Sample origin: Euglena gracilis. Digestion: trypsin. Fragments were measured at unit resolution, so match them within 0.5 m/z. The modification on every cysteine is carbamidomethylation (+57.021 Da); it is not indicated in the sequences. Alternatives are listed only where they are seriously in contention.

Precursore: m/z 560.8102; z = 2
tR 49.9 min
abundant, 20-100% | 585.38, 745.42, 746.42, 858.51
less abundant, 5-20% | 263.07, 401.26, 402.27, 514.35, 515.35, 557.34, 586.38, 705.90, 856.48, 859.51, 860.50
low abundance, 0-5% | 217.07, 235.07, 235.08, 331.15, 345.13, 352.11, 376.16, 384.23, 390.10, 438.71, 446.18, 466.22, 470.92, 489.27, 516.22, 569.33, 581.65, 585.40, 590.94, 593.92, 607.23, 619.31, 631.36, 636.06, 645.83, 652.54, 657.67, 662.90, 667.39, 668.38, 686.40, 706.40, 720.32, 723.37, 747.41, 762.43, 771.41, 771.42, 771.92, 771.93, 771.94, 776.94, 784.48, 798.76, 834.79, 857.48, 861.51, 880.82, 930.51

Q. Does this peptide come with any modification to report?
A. No, there is none to report.

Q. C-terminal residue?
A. It is arginine (R).

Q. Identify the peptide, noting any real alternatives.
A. DFICAILIR (secure)

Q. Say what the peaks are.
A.
* 235.08 = a2
* 263.07 = b2
* 376.16 = b3
* 384.23 = y3-NH3
* 401.26 = y3
* 514.35 = y4
* 515.35 = y4 13C
* 585.38 = y5
* 607.23 = b5
* 720.32 = b6
* 745.42 = y6
* 746.42 = y6 13C
* 858.51 = y7
* 859.51 = y7 13C

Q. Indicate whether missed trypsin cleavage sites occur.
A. No missed sites.